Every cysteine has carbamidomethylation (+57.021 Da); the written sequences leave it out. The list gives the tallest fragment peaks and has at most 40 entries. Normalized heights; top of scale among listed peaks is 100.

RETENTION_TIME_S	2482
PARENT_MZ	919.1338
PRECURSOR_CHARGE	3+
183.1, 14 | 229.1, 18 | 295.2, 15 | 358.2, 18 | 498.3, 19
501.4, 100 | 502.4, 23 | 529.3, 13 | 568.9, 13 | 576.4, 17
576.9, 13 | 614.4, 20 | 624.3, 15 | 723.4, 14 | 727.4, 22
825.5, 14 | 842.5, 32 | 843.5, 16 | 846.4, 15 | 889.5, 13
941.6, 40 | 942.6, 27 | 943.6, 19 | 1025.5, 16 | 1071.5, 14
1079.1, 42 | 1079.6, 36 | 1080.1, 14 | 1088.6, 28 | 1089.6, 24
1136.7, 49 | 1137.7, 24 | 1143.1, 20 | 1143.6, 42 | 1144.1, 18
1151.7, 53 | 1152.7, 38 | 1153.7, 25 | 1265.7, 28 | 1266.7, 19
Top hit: FEHSLGVMHIASQAGHALNEKGFFK (prob. 0.90)
Molecular formula: C125H187N35O34S; Theoretical neutral mass: 2754.3700 Da; Mass error: +3.5 ppm; Explained intensity: 28%; Protein: Metal dependent phosphohydrolase (Nmar_1706, A9A2S5); Precursor neutral mass: 2754.380 Da
Fragment assignments: 498.3 -> y4, 501.4 -> b4, 502.4 -> b4 isotope, 576.4 -> b10^2+, 614.4 -> b5, 1071.5 -> y20^2+, 1151.7 -> b10, 1152.7 -> b10 isotope

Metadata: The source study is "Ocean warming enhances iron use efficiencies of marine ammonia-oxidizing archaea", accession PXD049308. Species sampled: Nitrosopumilus maritimus SCM1. Sample details: strain: SCM1; material: whole cells; medium: trace metal clean medium with 1 mM ammonia. Proteins were proteolysed with trypsin. Data acquired on Orbitrap Fusion. MS2 resolution: low (0.5 m/z tolerance).